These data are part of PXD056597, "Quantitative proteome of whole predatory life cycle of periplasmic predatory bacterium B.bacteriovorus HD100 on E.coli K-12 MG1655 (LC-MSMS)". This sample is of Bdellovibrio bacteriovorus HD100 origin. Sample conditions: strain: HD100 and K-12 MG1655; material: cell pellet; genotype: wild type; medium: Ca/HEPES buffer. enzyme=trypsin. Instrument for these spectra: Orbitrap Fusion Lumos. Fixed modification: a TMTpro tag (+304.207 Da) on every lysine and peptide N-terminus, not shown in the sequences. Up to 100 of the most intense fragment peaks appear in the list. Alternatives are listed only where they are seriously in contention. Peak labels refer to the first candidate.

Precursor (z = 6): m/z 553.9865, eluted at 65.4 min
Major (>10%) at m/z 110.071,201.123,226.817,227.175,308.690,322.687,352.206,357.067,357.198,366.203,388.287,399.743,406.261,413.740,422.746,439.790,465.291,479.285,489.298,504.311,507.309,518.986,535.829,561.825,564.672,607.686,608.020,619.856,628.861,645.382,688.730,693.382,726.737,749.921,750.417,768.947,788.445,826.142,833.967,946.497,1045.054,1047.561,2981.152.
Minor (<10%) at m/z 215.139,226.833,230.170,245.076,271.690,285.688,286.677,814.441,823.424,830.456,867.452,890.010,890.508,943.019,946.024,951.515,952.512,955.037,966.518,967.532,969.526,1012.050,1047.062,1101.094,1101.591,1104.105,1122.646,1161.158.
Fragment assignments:
439.790: y5++
504.311: y6++ +E
1122.646: y7 +D
561.825: y7++
518.986: y8+++ +K
564.672: y9+++ +H
607.686: y10+++ +E
645.382: y11+++ +L
726.737: y13+++ +DE
750.417: y14+++ +A
406.261: b1 +T
507.309: b2 +T
322.687: b3++ +H
366.203: b4++ +S
422.746: b5++ +L
479.285: b6++ +L
535.829: b7++ +I
628.861: b9++ +AD
693.382: b10++ +E
749.921: b11++ +L
814.441: b12++ +E
489.298: b2-H2O
357.198: b4-H2O++
413.740: b5-H2O++
619.856: b9-H2O++
201.123: internal SL
227.175: internal LL
245.076: internal DE
110.071: immonium H
608.020: y10+++ iso1
Plausible peptides:
#1 TTHSLLIADELEHKDEASLKR, 99%
Mass error: -0.3 ppm; Intensity explained: 70%; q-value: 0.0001; Protein match: Universal stress protein (Bd3193, Q6MIG5); Protein positions: 2-22; Protein's organism: Bdellovibrio bacteriovorus